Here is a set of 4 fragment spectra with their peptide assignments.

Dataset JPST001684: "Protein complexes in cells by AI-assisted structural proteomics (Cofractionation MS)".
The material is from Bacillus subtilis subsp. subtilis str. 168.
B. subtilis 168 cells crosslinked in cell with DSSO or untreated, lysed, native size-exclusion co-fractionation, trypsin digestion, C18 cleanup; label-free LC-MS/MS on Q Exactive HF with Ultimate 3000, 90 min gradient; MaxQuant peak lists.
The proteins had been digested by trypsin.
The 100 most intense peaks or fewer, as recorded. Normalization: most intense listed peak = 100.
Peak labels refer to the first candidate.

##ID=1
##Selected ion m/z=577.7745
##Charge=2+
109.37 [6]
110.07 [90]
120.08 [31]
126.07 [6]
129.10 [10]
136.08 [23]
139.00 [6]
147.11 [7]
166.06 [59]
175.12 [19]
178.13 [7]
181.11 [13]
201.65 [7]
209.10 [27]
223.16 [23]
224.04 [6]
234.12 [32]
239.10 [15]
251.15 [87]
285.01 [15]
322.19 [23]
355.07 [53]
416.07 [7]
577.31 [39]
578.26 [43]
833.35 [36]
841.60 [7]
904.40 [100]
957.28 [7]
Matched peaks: 175.12 is y1, 833.35 is y6, 904.40 is y7, 251.15 is b2, 322.19 is b3, 223.16 is a2, 181.11 is HA-CO internal, 209.10 is HA internal, 110.07 is immonium H, 136.08 is immonium Y
Potential peptides:
  IHAMNSYYR - probable

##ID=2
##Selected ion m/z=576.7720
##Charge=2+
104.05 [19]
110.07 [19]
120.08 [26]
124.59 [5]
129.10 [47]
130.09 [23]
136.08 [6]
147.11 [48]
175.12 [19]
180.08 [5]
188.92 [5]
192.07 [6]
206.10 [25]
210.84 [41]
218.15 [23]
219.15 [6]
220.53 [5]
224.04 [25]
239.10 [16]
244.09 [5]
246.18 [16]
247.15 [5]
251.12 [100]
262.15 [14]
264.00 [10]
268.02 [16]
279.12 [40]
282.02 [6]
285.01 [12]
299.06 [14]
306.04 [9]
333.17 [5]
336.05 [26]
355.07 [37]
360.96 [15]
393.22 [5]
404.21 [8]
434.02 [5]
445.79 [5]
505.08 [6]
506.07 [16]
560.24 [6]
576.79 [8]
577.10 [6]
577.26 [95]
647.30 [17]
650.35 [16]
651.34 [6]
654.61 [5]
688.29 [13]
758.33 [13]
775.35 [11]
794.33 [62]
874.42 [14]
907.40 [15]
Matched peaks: 147.11 is y1, 218.15 is y2, 333.17 is y3, 404.21 is y4, 647.30 is y6, 775.35 is y7, 874.42 is y8, 279.12 is b2, 129.10 is y1-H2O, 130.09 is y1-NH3, 758.33 is y7-NH3, 251.12 is a2, 104.05 is immonium M, 120.08 is immonium F
Potential peptides:
  MFVQNEADAK - secure

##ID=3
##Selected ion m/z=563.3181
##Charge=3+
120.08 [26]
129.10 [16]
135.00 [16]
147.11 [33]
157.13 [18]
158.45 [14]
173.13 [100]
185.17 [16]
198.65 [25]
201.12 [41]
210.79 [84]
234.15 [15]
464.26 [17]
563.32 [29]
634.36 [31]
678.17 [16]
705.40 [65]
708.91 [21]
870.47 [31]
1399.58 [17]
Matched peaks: 147.11 is y1, 234.15 is y2, 464.26 is y4, 634.36 is y6, 705.40 is y7, 201.12 is b2, 870.47 is b9, 129.10 is y1-H2O, 173.13 is a2, 563.32 is prec^3+
Potential peptides:
  TVVNLTGNALAAVVMSK - probable

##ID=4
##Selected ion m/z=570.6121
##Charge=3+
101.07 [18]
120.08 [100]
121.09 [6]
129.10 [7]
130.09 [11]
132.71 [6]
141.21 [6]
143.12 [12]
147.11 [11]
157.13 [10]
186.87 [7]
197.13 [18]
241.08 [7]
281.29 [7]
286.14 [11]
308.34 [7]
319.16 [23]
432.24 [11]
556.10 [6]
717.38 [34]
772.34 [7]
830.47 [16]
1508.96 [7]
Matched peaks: 147.11 is y1, 319.16 is y3, 432.24 is y4, 717.38 is y7, 830.47 is y8, 129.10 is y1-H2O, 130.09 is y1-NH3, 241.08 is b2-H2O, 286.14 is LGD internal, 101.07 is immonium Q, 120.08 is immonium F, 121.09 is immonium F isotope
Potential peptides:
  EETSTGFQLGDLIGDK - probable